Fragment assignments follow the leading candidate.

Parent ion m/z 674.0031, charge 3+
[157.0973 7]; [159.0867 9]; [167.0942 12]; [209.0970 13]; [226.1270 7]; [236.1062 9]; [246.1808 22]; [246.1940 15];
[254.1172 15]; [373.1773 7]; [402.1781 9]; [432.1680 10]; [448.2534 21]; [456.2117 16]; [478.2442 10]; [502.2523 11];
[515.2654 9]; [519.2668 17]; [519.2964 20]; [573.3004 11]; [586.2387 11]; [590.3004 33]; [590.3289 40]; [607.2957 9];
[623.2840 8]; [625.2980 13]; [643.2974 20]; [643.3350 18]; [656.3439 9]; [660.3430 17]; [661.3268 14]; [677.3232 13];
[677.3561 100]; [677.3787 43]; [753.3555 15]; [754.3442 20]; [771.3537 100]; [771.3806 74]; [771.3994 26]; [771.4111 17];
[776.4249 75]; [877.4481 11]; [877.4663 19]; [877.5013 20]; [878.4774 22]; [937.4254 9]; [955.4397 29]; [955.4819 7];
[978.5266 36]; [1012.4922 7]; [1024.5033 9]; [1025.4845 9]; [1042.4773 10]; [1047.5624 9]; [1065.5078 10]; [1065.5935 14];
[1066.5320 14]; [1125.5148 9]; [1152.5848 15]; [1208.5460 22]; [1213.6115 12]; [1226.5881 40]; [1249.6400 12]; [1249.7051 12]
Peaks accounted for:
246.1808: y2
373.1773: internal PSST
448.2534: y4
478.2442: b10^2
502.2523: y5-NH3
519.2668: y5
573.3004: y6-NH3
586.2387: internal PSSGEQ
590.3004: y6
625.2980: y13^2
643.2974: b7
660.3430: y7-NH3
677.3561: y7
753.3555: b8-H2O
754.3442: b8-NH3
771.3537: b8
776.4249: y8
877.4663: y9
937.4254: b20^2
955.4397: b10
978.5266: y10
1024.5033: b11-H2O
1025.4845: b11-NH3
1042.4773: b11
1047.5624: y11-H2O
1065.5078: y11
1125.5148: b12-H2O
1152.5848: y12
1226.5881: b13-H2O
1249.6400: y13
Peptide matches:
1) KGPSSGEQPSSTTVSAASDVK | 99%
Chemical formula: C82H138N24O35
Theoretical neutral mass: 2018.9756 Da
Matched intensity: 56%
Backbone bonds with an ion: 13 of 20
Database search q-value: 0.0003
Order taken from the database: K1-E7, S18-D19

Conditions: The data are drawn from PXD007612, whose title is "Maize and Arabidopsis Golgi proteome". Species listed for the study: Arabidopsis thaliana and Zea mays. Digestion: trypsin. The mass spectrometer used for acquisition was TripleTOF 5600.